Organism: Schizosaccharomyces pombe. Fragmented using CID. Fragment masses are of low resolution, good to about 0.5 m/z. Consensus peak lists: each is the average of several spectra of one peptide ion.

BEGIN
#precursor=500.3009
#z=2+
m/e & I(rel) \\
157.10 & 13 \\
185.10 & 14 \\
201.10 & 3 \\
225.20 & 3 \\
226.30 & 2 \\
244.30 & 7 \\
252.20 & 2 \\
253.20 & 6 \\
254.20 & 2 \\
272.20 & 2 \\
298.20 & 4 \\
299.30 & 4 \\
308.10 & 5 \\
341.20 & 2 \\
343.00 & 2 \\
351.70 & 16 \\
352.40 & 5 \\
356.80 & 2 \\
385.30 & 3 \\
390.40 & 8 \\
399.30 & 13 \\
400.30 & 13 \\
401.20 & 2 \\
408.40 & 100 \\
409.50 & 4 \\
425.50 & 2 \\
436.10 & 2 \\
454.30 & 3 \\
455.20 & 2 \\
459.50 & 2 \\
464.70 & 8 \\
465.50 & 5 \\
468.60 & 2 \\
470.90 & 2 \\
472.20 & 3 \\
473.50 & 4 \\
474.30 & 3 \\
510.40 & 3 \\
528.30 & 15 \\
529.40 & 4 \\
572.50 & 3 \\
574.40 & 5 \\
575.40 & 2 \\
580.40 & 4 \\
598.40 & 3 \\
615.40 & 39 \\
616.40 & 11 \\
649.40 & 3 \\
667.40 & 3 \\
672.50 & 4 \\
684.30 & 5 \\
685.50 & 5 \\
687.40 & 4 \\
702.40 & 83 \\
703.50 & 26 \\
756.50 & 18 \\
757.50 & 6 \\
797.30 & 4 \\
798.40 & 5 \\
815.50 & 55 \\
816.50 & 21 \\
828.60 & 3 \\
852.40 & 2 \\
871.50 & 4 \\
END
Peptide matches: {"AILSSQRPK": 0.99}
PTMs: none
Calculated monoisotopic mass: 998.5873 Da
Share of listed intensity explained: 77%
Protein: Large ribosomal subunit protein eL28 (rpl44, O14069)
Stretches of unproven order: P8-K9
Peak identities: 157.10: a2; 185.10: b2; 244.30: y2; 298.20: b3; 351.70: y6++; 385.30: b4; 399.30: y7-H2O++; 400.30: y3; 401.20: y3 isotope; 408.40: y7++; 454.30: b5-H2O; 464.70: y8++; 528.30: y4; 529.40: y4 isotope; 598.40: y5-NH3; 615.40: y5; 616.40: y5 isotope; 702.40: y6; 703.50: y6 isotope; 756.50: b7; 757.50: b7 isotope; 815.50: y7; 816.50: y7 isotope